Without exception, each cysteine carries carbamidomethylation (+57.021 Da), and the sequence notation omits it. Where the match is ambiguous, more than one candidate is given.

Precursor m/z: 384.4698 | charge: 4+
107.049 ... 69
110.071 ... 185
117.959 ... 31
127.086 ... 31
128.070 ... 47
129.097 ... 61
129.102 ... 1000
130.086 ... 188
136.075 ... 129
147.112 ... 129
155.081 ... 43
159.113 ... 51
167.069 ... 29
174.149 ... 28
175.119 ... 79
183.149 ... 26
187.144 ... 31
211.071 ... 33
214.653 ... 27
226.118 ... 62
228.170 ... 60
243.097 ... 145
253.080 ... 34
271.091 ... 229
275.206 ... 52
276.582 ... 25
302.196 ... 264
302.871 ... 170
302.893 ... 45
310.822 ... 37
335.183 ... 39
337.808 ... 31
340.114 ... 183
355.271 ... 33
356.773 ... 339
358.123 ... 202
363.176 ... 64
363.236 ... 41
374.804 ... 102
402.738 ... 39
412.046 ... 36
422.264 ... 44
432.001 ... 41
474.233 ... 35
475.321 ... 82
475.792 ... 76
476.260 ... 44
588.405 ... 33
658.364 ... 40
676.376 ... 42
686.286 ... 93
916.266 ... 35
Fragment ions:
  110.071 imm H
  128.070 a1
  129.102 y1-H2O
  130.086 y1-NH3
  147.112 y1
  159.113 y4³⁺
  226.118 int PGA
  243.097 a2
  253.080 b2-H2O
  271.091 b2
  275.206 y2
  340.114 b3-H2O
  358.123 b3
  363.176 int PGAH
  363.236 y6²⁺
  422.264 y12³⁺
  474.233 b9²⁺
  475.321 y4
  475.792 y9²⁺
  476.260 int PGAHL
  588.405 y5
Possible peptides:
1) (+26.02)-EDSVKPGAHLTVKK	85%
2) none of these	15%
Mods: an acetaldehyde adduct on the N-terminus
Mass error: -0.9 ppm
Share of listed intensity explained: 58%
Bond coverage: 8 of 13

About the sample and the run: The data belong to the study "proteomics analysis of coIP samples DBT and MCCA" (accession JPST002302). Taxon: Mus musculus. Conditions of this sample: treatment: IgG control pull-down. Proteins were digested with trypsin. Mass spectrometer Q Exactive, fragmentation HCD.